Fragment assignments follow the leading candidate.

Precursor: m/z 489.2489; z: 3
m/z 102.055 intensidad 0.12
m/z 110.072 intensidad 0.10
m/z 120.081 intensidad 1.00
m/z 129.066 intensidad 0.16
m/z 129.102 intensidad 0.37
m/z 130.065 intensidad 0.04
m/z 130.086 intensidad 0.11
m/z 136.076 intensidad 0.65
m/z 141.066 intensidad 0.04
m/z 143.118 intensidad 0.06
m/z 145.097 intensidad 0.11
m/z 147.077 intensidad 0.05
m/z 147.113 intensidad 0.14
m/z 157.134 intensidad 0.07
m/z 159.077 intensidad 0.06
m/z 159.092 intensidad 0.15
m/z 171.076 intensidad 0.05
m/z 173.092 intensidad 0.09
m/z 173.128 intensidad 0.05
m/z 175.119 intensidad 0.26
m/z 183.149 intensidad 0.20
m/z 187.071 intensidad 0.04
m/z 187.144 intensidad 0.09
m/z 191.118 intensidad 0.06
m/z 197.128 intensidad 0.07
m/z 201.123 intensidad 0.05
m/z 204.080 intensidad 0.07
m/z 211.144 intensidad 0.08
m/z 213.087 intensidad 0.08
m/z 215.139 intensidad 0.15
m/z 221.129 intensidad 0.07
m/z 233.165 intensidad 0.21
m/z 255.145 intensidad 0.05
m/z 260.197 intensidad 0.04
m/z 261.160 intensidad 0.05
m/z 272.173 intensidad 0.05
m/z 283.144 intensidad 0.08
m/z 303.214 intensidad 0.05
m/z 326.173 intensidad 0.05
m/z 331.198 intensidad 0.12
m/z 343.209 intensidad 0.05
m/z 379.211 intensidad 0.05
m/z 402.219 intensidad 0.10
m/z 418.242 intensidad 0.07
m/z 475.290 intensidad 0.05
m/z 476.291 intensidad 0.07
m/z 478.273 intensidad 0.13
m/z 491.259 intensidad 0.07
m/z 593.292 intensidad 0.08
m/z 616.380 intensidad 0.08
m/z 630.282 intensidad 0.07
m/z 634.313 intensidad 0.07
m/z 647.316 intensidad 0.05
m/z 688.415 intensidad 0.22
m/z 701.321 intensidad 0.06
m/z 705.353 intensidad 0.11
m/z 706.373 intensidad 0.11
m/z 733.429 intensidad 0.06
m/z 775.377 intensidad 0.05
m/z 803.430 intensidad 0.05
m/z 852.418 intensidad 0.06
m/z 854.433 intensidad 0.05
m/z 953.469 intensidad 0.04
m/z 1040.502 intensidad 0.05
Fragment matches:
* 102.055 = immonium E
* 110.072 = immonium H
* 129.102 = y1-H2O
* 130.086 = y1-NH3
* 147.113 = y1
* 331.198 = y3
* 852.418 = y8
* 953.469 = y9
* 1040.502 = y10
Proposed peptide: TPARSTHSEAPPSK (strong)
Modifications: none
Chemical formula: C61H100N20O22
Calculated monoisotopic mass: 1464.7321 Da
Error: -4.9 ppm
Protein: GON-4-like protein (GON4L, Q3T8J9)
Species: Homo sapiens

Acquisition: Taxonomy: Homo sapiens. The sample: strain: HBLAK; material: cultured cells; genotype: empty vector control; health: benign urothelial; medium: CnT-Prime epithelial culture medium. Proteins were subjected to digestion with trypsin. Tandem mass spectra were obtained on Q Exactive by means of HCD fragmentation.